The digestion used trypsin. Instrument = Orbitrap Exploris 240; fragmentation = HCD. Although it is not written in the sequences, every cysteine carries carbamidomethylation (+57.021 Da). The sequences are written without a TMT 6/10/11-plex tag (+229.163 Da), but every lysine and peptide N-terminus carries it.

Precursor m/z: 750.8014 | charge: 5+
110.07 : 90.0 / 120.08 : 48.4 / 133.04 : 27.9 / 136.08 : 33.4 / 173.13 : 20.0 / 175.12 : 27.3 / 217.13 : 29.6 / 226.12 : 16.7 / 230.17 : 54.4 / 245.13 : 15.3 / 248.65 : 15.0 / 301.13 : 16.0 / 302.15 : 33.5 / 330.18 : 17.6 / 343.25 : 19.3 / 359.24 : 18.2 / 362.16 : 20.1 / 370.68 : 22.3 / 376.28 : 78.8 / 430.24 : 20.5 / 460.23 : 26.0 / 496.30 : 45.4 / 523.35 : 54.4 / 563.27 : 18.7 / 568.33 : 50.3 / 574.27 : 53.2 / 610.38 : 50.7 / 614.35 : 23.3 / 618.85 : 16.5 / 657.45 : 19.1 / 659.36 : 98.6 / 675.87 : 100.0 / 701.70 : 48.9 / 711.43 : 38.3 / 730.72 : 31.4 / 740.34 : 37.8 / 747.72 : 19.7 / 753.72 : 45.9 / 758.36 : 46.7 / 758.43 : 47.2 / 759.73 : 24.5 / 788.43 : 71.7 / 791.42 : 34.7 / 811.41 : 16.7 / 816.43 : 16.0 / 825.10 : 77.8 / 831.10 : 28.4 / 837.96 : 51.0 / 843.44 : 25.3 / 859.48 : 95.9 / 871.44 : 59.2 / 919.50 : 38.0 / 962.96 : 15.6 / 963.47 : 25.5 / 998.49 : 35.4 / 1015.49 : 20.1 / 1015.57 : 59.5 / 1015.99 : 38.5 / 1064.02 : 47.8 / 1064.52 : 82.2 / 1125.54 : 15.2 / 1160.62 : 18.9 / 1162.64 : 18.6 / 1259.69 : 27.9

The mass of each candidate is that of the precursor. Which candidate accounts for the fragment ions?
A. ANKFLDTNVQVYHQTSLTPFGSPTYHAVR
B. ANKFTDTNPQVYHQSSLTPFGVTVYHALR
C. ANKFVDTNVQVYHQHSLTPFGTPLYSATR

Answer: B
Matches among the b and y ions: 2 for A, 22 for B and 3 for C.

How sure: near certain
Fragment ions: 175.12 is y1+, 359.24 is y3+, 496.30 is y4+, 248.65 is y4++, 659.36 is y5+, 330.18 is y5++, 758.43 is y6+, 859.48 is y7+, 430.24 is y7++, 1015.57 is y9+, 1162.64 is y10+, 1259.69 is y11+, 568.33 is b6++, 618.85 is b7++, 675.87 is b8++, 788.43 is b10++, 837.96 is b11++, 919.50 is b12++, 701.70 is b14+++, 730.72 is b15+++, 759.73 is b16+++, 831.10 is b18+++, 217.13 is int(PF-CO), 226.12 is int(PQ), 245.13 is int(PF), 301.13 is int(YH), 302.15 is int(PFG), 110.07 is imm H, 120.08 is imm F, 136.08 is imm Y, 230.17 is whole tag
Probable second peptide in the scan: DDNPSLPPFERPEAEAMCTSFK [z=4] - 376.28 is y1+, 460.23 is b2+, 523.35 is y2+, 574.27 is b3+, 610.38 is y3+, 711.43 is y4+, 758.36 is b5+, 871.44 is b6+